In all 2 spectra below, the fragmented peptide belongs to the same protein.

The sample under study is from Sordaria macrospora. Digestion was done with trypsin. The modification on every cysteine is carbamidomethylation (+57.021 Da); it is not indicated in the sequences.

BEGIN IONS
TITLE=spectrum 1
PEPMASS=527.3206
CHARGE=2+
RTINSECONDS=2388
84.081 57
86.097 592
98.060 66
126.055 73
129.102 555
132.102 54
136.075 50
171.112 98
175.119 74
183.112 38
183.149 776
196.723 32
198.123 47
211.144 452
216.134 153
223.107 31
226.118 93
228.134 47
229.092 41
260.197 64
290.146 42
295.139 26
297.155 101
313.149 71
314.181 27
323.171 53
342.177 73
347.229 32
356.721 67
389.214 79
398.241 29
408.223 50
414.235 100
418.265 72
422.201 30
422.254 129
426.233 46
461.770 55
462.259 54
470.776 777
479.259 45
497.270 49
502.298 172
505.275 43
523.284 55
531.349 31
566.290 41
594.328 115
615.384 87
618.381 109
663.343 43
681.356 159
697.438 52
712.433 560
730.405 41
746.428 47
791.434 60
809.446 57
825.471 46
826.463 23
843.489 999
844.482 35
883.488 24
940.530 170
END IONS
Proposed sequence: LPPQSIASKL - 0.99
Explained peaks: 132.10 [y1+], 260.20 [y2+], 347.23 [y3+], 418.27 [y4+], 531.35 [y5+], 618.38 [y6+], 843.49 [y8+], 422.25 [y8++], 470.78 [y9++], 211.14 [b2+], 523.28 [b5+], 461.77 [b9++], 826.46 [y8-NH3+], 462.26 [y9-NH3++], 505.28 [b5-H2O+], 183.15 [a2+], 198.12 [int PQ-CO], 216.13 [int SK], 226.12 [int PQ], 295.14 [int PQS-H2O], 313.15 [int PQS], 323.17 [int PPQ], 426.23 [int PQSI], 497.27 [int PQSIA], 594.33 [int PPQSIA], 84.08 [K-NH3 immonium], 86.10 [L/I immonium]

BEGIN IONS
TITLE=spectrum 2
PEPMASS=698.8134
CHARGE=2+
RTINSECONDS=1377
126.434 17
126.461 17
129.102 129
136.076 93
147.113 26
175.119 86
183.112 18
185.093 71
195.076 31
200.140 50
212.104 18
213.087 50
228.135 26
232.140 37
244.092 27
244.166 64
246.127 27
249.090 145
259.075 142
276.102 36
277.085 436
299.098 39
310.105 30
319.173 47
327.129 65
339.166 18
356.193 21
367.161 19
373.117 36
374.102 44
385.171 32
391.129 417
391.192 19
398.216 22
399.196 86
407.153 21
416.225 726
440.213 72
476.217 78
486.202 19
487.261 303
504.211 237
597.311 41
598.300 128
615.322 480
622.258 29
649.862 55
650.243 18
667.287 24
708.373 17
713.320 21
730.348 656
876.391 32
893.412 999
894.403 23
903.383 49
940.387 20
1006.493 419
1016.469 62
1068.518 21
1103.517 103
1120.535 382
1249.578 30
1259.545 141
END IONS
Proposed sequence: M[Oxidation]ENLYDQAPSGR - 0.99
Explained peaks: 175.12 [y1+], 232.14 [y2+], 319.17 [y3+], 416.23 [y4+], 487.26 [y5+], 615.32 [y6+], 730.35 [y7+], 893.41 [y8+], 1006.49 [y9+], 1120.54 [y10+], 1249.58 [y11+], 277.09 [b2+], 391.13 [b3+], 504.21 [b4+], 398.22 [y4-H2O+], 399.20 [y4-NH3+], 597.31 [y6-H2O+], 598.30 [y6-NH3+], 713.32 [y7-NH3+], 876.39 [y8-NH3+], 1103.52 [y10-NH3+], 213.09 [b2-CH4SO+], 259.08 [b2-H2O+], 327.13 [b3-CH4SO+], 373.12 [b3-H2O+], 374.10 [b3-NH3+], 440.21 [b4-CH4SO+], 486.20 [b4-H2O+], 650.24 [b5-NH3+], 249.09 [a2+], 476.22 [a4+], 185.09 [int PS], 200.14 [int NL-CO], 228.14 [int NL], 244.09 [int EN], 407.15 [int YDQ], 136.08 [Y immonium]

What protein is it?
Ureidoglycolate hydrolase (SMACR_06275, A0A8S8ZWN3).

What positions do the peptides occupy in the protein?
MENLYDQAPSGR (75-86), LPPQSIASKL (247-256).

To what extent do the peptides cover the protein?
The covered part amounts to 22 of 256 residues (9%).